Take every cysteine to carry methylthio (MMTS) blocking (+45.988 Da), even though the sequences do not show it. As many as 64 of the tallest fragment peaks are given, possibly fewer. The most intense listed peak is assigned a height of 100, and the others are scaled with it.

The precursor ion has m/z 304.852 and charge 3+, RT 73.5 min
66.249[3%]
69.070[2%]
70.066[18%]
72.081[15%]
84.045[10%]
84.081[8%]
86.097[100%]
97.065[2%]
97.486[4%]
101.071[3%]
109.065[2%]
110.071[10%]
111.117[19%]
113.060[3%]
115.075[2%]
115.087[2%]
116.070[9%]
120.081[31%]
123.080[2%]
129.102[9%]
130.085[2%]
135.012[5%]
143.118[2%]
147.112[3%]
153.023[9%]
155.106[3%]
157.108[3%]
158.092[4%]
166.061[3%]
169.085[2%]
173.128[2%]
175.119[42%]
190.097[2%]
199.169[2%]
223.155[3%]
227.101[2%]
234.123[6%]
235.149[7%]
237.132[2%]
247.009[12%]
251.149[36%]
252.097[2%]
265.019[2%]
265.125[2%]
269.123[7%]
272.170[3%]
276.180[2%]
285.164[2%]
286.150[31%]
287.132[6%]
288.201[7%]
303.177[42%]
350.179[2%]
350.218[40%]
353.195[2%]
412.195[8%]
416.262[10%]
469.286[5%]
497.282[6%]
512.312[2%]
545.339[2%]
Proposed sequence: LHVFLQR
Estimated probability: 0.98
Matched intensity: 66%; Bonds covered: 5 of 6; Observed mass: 911.534 Da; Residues the ladder does not order: L1-H2
Annotation: Imm-L/I 86.097, y(2) 303.177, y(1) 175.119, b(3) 350.218, b(2) 251.149, Imm-F 120.081, y(2)-NH3 286.150, Imm-V 72.081, Imm-Q-NH3 84.045, y(3) 416.262, Imm-H 110.071, b(4) 497.282, y(1)-NH3 158.092, y(1)-H2O 157.108, a(2) 223.155, Imm-Q 101.071, HV internal 237.132, y(2)-H2O 285.164

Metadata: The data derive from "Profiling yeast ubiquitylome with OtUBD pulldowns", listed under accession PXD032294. Organism: Saccharomyces cerevisiae. Experimental condition: material: whole cell lysate, affinity pulldown eluate; medium: YPD; time: mid-exponential phase. Proteolysis was carried out with trypsin. Instrument: Q Exactive.